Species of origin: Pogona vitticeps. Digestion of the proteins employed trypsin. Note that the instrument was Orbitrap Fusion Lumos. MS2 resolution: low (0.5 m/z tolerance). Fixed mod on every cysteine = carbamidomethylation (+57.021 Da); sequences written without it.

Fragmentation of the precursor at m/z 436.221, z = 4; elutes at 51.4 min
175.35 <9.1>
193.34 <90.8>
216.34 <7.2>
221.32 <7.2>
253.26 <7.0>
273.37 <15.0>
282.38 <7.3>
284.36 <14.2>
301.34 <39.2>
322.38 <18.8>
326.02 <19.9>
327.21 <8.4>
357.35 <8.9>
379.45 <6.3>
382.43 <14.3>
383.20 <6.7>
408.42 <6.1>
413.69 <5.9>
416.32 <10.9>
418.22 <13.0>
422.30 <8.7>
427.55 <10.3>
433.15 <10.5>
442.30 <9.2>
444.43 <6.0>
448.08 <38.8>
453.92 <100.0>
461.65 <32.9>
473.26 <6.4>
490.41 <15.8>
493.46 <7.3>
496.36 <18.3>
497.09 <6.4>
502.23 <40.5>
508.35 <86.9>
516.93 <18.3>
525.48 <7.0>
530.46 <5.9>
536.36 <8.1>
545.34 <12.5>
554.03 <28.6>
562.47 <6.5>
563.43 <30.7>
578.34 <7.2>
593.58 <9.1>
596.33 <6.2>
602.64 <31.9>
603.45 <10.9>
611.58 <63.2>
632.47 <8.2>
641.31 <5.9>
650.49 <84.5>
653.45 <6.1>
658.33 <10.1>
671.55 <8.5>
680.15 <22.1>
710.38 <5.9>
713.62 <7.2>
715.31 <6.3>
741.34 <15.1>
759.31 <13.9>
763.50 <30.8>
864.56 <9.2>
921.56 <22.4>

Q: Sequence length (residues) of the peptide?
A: Its length is 15 residues.

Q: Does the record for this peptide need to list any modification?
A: None to report.

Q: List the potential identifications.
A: GYYHDGQGTLSKIFR (very strong, 99%)

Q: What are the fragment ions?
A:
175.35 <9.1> [none]
193.34 <90.8> [none]
216.34 <7.2> [none]
221.32 <7.2> [none]
253.26 <7.0> [none]
273.37 <15.0> [none]
282.38 <7.3> [y4 2+]
284.36 <14.2> [none]
301.34 <39.2> [none]
322.38 <18.8> [y2]
326.02 <19.9> [y5 2+]
327.21 <8.4> [none]
357.35 <8.9> [none]
379.45 <6.3> [none]
382.43 <14.3> [y6 2+]
383.20 <6.7> [none]
408.42 <6.1> [none]
413.69 <5.9> [none]
416.32 <10.9> [none]
418.22 <13.0> [none]
422.30 <8.7> [none]
427.55 <10.3> [none]
433.15 <10.5> [y7 2+]
442.30 <9.2> [none]
444.43 <6.0> [none]
448.08 <38.8> [none]
453.92 <100.0> [y12 3+]
461.65 <32.9> [y8 2+]
473.26 <6.4> [none]
490.41 <15.8> [b9 2+]
493.46 <7.3> [none]
496.36 <18.3> [none]
497.09 <6.4> [none]
502.23 <40.5> [none]
508.35 <86.9> [y13 3+]
516.93 <18.3> [none]
525.48 <7.0> [y9 2+]
530.46 <5.9> [none]
536.36 <8.1> [none]
545.34 <12.5> [none]
554.03 <28.6> [y10 2+]
562.47 <6.5> [none]
563.43 <30.7> [y4]
578.34 <7.2> [none]
593.58 <9.1> [none]
596.33 <6.2> [none]
602.64 <31.9> [none]
603.45 <10.9> [none]
611.58 <63.2> [y11 2+]
632.47 <8.2> [y5-H2O]
641.31 <5.9> [none]
650.49 <84.5> [y5]
653.45 <6.1> [none]
658.33 <10.1> [none]
671.55 <8.5> [none]
680.15 <22.1> [y12 2+]
710.38 <5.9> [none]
713.62 <7.2> [none]
715.31 <6.3> [none]
741.34 <15.1> [none]
759.31 <13.9> [none]
763.50 <30.8> [y6]
864.56 <9.2> [y7]
921.56 <22.4> [y8]

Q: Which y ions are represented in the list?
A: y2, y4, y5, y6, y7, y8, y9, y10, y11, y12 and y13.

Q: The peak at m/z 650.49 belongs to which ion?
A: The signal at m/z 650.49 is annotated y5: the last 5 residues (SKIFR), charge 1+.

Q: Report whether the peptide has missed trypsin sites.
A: The count is 1, after K12.

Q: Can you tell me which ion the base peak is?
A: The ion y12 3+ accounts for m/z 453.92: the last 12 residues (HDGQGTLSKIFR), charge 3+.